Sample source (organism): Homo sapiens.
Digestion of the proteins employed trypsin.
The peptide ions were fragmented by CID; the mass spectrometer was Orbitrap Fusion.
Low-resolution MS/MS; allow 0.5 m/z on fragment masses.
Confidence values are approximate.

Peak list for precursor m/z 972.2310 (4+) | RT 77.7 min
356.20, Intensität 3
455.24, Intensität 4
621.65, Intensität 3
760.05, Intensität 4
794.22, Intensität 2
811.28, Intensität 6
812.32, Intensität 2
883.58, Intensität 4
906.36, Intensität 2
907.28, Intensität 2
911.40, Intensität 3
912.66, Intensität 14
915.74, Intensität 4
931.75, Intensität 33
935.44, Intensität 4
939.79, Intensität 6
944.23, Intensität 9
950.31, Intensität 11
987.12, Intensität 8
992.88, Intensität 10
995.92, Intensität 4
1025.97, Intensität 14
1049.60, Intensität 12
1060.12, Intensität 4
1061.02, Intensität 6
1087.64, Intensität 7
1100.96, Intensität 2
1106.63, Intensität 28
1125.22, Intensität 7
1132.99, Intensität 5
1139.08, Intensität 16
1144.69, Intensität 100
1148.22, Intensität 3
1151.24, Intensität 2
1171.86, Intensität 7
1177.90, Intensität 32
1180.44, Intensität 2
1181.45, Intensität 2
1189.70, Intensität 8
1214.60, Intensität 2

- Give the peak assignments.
  906.36: y5, 1144.69: y7, 760.05: y11++, 931.75: y14++, 995.92: y15++, 1125.22: y17++, 1189.70: y18++, 912.66: y19+++, 950.31: y20+++, 992.88: y21+++, 1025.97: y22+++, 1049.60: y23+++, 1106.63: y25+++, 1177.90: y27+++, 356.20: b3, 455.24: b4, 811.28: b8, 944.23: y20-H2O+++, 987.12: y15-H2O++ or y21-H2O+++, 812.32: b8 isotope

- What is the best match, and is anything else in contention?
  [Acetyl]-ANQVNGNAVQLK[TMT6plex]EEEEPMDTSSVTHTEHYK[TMT6plex]
Assignment confidence: confident

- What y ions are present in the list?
  y5, y7, y11, y14, y15, y17, y18, y19, y20, y21, y22, y23, y25 and y27.

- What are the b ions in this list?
  b3, b4 and b8.